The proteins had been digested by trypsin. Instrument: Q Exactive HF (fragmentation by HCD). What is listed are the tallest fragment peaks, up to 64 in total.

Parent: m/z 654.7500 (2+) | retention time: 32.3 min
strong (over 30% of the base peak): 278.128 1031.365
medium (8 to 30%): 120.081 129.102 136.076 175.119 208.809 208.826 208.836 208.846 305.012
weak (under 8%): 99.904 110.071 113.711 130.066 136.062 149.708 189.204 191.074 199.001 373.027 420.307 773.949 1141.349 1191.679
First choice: no reliable match